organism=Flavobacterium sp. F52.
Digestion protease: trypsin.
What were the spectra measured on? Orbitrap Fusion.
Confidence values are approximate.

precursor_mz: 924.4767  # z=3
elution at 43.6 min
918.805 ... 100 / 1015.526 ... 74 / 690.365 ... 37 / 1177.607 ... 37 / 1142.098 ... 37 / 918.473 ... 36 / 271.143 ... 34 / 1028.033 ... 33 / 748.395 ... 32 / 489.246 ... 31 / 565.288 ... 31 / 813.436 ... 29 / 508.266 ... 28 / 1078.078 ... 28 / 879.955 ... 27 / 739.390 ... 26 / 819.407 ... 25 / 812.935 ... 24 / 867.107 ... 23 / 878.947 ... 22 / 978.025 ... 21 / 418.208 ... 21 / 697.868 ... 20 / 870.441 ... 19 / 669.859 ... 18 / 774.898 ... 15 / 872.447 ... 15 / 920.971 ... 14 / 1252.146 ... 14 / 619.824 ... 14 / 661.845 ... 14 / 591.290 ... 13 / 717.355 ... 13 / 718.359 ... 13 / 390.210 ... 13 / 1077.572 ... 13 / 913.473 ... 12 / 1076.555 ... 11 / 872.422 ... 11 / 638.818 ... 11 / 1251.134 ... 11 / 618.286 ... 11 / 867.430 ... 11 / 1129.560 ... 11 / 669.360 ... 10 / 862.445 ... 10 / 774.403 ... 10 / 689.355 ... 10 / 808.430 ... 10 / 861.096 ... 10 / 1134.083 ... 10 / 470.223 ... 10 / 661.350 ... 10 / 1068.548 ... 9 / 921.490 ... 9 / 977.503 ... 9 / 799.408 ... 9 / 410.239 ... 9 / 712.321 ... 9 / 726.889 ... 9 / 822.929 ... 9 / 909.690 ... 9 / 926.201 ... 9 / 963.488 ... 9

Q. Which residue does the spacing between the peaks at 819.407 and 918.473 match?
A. The gap comes to 99.066. The residue that fits is valine (V), residue mass 99.068.

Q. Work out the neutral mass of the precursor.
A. The m/z less the proton mass (1.00728), all multiplied by 3, is 2770.408 Da.

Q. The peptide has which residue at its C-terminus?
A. It is lysine (K).

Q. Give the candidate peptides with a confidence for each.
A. GVNFAEVTLHVGLGTFNPVEVEDLSK (confidence 99%)

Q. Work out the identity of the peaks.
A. b3 = 271.143; a4 = 390.210; b4 = 418.208; b5 = 489.246; y9 2+ = 508.266; y10 2+ = 565.288; y5 = 591.290; b6 = 618.286; y11 2+ = 638.818; b13 2+ = 669.360; y12 2+ = 689.355; y6 = 690.365; b14 2+ = 697.868; b7 = 717.355; b15-H2O 2+ = 739.390; b15 2+ = 748.395; y14 2+ = 774.403; y14 2+ isotope = 774.898; b16-H2O 2+ = 812.935; b16-H2O 2+ isotope = 813.436; y7 = 819.407; b17-NH3 2+ = 870.441; y24 3+ = 872.447; b17 2+ = 878.947; b9-H2O = 913.473; y8 = 918.473; prec-NH3 3+ = 918.805; y17 2+ = 920.971; y18 2+ = 977.503; y9 = 1015.526; y19 2+ = 1028.033; b10 = 1068.548; y20 2+ = 1077.572; y20 2+ isotope = 1078.078; y10 = 1129.560; y21 2+ = 1142.098; y22 2+ = 1177.607; y23 2+ = 1251.134